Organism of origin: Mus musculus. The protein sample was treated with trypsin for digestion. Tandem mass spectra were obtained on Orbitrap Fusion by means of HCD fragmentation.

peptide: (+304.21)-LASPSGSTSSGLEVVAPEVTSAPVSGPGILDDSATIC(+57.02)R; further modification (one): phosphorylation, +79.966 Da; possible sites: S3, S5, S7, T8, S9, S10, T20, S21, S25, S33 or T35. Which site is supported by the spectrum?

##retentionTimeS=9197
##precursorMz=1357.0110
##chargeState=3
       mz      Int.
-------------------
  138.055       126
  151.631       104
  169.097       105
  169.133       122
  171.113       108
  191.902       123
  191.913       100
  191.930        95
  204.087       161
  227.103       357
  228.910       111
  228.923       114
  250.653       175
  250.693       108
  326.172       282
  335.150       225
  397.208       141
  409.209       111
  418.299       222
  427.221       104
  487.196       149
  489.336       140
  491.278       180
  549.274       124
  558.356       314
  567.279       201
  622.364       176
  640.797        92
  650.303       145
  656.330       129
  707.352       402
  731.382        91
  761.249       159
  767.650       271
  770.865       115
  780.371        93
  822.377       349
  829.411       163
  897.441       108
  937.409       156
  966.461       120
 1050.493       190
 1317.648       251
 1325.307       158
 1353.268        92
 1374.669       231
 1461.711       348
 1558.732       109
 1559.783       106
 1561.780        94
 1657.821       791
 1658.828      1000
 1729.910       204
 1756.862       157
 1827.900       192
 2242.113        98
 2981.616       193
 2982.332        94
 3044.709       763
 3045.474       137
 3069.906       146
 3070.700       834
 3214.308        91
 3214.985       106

Take b3 at 656.330 and y34^2 at 1658.828: this evidence fits S3 and not S5. Ion evidence (b3 at 656.330, b6 at 897.441 and y34^2 at 1658.828) fits S3, not S7. S3 accounts for b3 at 656.330, b6 at 897.441 and y34^2 at 1658.828, which T8 cannot do. Modification site S3, peptide (+304.21)-LAS(+79.97)PSGSTSSGLEVVAPEVTSAPVSGPGILDDSATIC(+57.02)R.

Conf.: 99%
Fragment assignments: 169.097 int AP | 171.113 int GL | 227.103 int PE | 326.172 int PEV | 335.150 y2 | 397.208 int VAPE | 418.299 b1 | 427.221 int PEVT | 489.336 b2 | 549.274 y4 | 558.356 b3-H3PO4 | 656.330 b3 | 707.352 y6 | 822.377 y7 | 829.411 y16^2 | 897.441 b6 | 937.409 y8 | 966.461 b7-H2O | 1050.493 y9 | 1317.648 y12 | 1374.669 y13 | 1461.711 y14 | 1558.732 b13 | 1657.821 b14 | 1658.828 y34^2 | 1729.910 b16-H3PO4 | 1756.862 b15 | 1827.900 b16 | 2242.113 y22